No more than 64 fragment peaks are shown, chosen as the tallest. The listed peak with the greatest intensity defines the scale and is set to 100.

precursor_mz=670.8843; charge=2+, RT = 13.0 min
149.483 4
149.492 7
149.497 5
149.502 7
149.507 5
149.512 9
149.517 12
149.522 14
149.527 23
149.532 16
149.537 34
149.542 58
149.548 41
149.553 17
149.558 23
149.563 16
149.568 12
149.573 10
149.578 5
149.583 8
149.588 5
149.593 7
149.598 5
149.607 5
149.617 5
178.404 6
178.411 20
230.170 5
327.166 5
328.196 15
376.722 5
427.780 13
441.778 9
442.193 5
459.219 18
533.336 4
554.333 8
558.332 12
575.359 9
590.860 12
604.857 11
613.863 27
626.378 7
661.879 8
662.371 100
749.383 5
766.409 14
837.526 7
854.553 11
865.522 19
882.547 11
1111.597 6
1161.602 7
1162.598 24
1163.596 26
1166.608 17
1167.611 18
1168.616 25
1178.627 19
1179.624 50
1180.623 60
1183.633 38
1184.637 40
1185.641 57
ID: (+304.21)-NRPPLPAGTN
Conf.: possible, 50%
Observed mass: 1339.754 Da
Peaks accounted for:
prec-NH3++	662.371
b5-NH3	865.522
y5	459.219
y8	766.409
b2-NH3	558.332
a5	854.553
b5	882.547
b9++	604.857
b5++	441.778
b2	575.359
prec-H2O++	661.879
b8++	554.333
internal-PAGT	327.166
y5-NH3	442.193
y8-NH3	749.383

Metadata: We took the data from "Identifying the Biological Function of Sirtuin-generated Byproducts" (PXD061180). Sample organism: Homo sapiens. Recorded for this sample: strain: HCT116; material: cell lysate; extract: soluble fraction after 48-58 °C heat gradient; multiplexed treatments: water control, O-acetyl-ADP-ribose, ADP-ribose, nicotinamide, NAD, AMP (1 mM each). Proteins were subjected to digestion with trypsin. The measurements used Orbitrap Fusion Lumos as the mass spectrometer and HCD for fragmentation.